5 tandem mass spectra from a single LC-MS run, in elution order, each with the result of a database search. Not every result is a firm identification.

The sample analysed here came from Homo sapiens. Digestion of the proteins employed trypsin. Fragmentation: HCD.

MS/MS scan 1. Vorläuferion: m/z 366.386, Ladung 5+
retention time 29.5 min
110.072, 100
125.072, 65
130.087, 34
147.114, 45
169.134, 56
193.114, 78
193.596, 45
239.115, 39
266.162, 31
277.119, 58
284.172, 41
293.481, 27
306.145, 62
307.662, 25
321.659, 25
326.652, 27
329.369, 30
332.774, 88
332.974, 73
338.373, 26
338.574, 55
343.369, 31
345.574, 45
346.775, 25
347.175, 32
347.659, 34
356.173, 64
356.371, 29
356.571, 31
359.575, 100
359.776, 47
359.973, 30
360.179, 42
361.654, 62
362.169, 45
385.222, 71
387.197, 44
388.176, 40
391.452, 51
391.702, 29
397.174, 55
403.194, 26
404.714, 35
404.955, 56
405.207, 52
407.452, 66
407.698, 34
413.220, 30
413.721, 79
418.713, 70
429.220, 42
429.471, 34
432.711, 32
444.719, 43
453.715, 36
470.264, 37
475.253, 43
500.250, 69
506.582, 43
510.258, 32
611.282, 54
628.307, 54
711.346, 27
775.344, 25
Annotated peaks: y1 +K (147.114), y2 +H (284.172), y3 +T (385.222), y3++ (193.114), y4 +D (500.250), y5 +Q (628.307), y6 +M[+15.9949] (775.344), y6++ (388.176), y7++ +L (444.719), y13+++ (506.582), y1-NH3 (130.087), y2-H2O (266.162), y5-NH3 (611.282), y5-NH3++ (306.145), y6-CH4SO (711.346), y6-CH4SO++ (356.173), immonium H (110.072)
Best hit: NPVHNGHALLM[+15.9949]QDTHK, very strong
Chemical formula: C77H122N26O24S
Backbone bonds with an ion: 8 of 15

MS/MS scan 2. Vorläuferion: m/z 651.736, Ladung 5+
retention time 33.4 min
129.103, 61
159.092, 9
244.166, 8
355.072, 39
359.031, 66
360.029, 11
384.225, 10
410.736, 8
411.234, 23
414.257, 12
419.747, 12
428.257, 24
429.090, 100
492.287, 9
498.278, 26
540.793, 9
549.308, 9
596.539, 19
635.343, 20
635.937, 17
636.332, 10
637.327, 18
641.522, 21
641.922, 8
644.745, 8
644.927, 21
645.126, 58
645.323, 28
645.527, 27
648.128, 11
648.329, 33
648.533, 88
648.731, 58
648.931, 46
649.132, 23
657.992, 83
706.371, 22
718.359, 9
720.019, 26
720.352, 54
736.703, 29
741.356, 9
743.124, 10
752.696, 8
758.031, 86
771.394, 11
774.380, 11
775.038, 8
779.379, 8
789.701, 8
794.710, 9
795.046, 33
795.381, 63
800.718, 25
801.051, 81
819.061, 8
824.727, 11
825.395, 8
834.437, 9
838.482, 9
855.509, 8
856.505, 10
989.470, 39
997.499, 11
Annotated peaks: y4 (498.278), y5 +H (635.343), y6 +A (706.371), y7 +Q (834.437), y8 +Y (997.499), y17+++ (657.992), y18+++ +W (720.019), y19+++ +N (758.031), y20+++ +Q (800.718), b8 (855.509), b8++ (428.257), b9++ +Q (492.287), b10++ +N (549.308), b7-NH3++ (384.225), b8-NH3 (838.482), b8-NH3++ (419.747), b10-NH3++ (540.793), prec-H2O^5 (648.128), prec-NH3^5 (648.329), immonium W (159.092), prec-NH3^5 iso1 (648.533), prec-NH3^5 iso2 (648.731), prec-NH3^5 iso3 (648.931), y18+++ iso1 (720.352)
Best hit: KVKLSNNAQNWGM[+15.9949]QRATNVTYQAHHVSR, strong
Chemical formula: C138H220N48O42S
Backbone bonds with an ion: 9 of 27

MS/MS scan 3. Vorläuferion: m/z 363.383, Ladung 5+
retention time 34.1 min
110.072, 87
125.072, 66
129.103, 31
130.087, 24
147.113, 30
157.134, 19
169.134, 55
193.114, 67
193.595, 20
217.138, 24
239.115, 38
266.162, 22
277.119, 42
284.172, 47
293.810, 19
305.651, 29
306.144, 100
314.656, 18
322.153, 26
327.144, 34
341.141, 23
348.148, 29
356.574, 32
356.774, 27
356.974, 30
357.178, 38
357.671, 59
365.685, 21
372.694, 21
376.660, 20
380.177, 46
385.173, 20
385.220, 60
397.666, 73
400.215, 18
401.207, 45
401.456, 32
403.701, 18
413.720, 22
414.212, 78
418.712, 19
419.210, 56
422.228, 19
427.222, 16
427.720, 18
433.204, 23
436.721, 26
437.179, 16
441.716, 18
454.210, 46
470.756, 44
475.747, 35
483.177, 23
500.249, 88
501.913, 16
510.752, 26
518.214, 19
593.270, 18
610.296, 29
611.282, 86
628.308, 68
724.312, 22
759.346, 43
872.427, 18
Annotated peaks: y1 +K (147.113), y2 +H (284.172), y3 +T (385.220), y3++ (193.114), y4 +D (500.249), y5 +Q (628.308), y5++ (314.656), y6 +M (759.346), y6++ (380.177), y7 +L (872.427), y7++ (436.721), y1-H2O (129.103), y1-NH3 (130.087), y2-H2O (266.162), y5-H2O (610.296), y5-NH3 (611.282), y5-H2O++ (305.651), y5-NH3++ (306.144), immonium H (110.072)
Best hit: NPVHN[+0.9840]GHALLMQDTHK, weak; or N[+0.9840]PVHNGHALLMQDTHK, very weak
These differ only in where the modification sits.

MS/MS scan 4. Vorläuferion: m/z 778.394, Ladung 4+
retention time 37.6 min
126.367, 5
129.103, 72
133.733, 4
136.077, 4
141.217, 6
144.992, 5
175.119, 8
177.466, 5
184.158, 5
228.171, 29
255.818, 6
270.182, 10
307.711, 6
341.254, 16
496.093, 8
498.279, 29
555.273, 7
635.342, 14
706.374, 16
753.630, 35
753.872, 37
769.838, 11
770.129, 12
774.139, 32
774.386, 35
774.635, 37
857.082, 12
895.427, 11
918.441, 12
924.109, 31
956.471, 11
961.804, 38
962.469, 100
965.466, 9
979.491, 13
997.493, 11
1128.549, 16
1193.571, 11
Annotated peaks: y1 +R (175.119), y4 +HVS (498.279), y5 +H (635.342), y6 +A (706.374), y8 +YQ (997.493), y19++ (1128.549), y22+++ +NAQ (857.082), y24+++ +SN (924.109), y25+++ +L (961.804), y26++++ +K (753.630), b2 +VK (228.171), b3 +L (341.254), b26+++ (979.491), prec-NH3++++ (774.139), immonium Y (136.077), prec-NH3++++ iso1 (774.386), prec-NH3++++ iso2 (774.635)
Best hit: VKLSNNAQNWGMQRATNVTYQAHHVSR, strong
Chemical formula: C132H208N46O40S
Backbone bonds with an ion: 10 of 26

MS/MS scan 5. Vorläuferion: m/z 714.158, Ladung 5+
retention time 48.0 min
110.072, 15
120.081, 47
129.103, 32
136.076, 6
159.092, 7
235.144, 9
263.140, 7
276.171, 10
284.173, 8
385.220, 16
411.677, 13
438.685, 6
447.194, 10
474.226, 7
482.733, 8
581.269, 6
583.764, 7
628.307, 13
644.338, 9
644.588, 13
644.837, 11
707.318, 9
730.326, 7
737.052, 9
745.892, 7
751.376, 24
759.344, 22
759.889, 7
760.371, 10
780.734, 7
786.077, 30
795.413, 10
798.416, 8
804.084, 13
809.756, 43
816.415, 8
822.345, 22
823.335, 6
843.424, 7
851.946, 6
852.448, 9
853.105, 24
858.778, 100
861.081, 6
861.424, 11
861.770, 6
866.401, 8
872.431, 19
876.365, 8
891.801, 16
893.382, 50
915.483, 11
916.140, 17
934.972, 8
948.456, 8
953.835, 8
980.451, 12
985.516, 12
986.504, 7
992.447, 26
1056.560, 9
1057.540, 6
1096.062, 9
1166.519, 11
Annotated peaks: y2 +HK (284.173), y3 +T (385.220), y5 +QD (628.307), y6 +M (759.344), y7 +L (872.431), y8 +L (985.516), y9 +A (1056.560), y13++ (751.376), b2 +FK (276.171), b6 (707.318), b7 +D (822.345), b7++ (411.677), b8 +A (893.382), b8++ (447.194), b9 +V (992.447), b23+++ (861.424), y1-H2O (129.103), b8-NH3 (876.365), b8-NH3++ (438.685), immonium H (110.072), immonium F (120.081)
Best hit: FKDMNADAVFAFQLRN[+0.9840]PVHNGHALLMQDTHK, very weak; or FKDMNADAVFAFQLRNPVHNGHALLMQDTHK selected as M+1, very weak; or FKDMNADAVFAFQLRNPVHN[+0.9840]GHALLMQDTHK, very weak; or FKDMNADAVFAFQ[+0.9840]LRNPVHNGHALLMQDTHK, very weak